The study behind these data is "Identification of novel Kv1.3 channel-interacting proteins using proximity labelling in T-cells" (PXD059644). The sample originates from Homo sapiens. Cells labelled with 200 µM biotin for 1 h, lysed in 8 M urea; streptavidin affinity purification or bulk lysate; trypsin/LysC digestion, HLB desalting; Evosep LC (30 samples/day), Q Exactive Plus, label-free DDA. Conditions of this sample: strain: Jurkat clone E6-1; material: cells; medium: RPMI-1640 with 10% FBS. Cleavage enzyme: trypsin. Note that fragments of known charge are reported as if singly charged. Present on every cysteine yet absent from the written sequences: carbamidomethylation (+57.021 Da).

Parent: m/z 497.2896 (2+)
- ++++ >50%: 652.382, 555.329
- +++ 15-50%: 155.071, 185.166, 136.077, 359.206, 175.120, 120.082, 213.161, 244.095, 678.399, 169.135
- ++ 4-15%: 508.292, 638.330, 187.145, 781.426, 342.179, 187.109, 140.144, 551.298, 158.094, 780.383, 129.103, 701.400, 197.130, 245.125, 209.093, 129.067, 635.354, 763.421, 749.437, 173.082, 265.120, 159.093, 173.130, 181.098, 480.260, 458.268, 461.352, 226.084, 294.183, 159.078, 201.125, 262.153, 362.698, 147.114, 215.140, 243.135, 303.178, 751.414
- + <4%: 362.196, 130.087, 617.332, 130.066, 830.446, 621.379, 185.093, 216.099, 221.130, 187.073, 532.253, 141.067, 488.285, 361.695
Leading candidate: VLEPPVPSR (confidence 0.99)
Modifications: none; Formula: C45H76N12O13; Monoisotopic mass: 992.5655 Da; Mass error: -0.8 ppm; Share of listed intensity explained: 52%; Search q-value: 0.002; From protein: Mitogen-activated protein kinase kinase kinase kinase 4 (MAP4K4, O95819); Residues the ladder does not order: V1-L2, P5-V6
Fragment assignments: 158.094 = y1-NH3, 169.135 = PV-CO internal, 175.120 = y1, 185.093 = PS internal, 185.166 = a2, 197.130 = PV internal, 213.161 = b2, 215.140 = LE-CO internal, 221.130 = y4-NH3²⁺, 243.135 = LE internal, 245.125 = y2-NH3, 262.153 = y2, 294.183 = PPV internal, 342.179 = y3-NH3, 359.206 = y3, 488.285 = parent-H2O²⁺, 555.329 = y5, 635.354 = y6-NH3, 652.382 = y6, 763.421 = y7-H2O, 781.426 = y7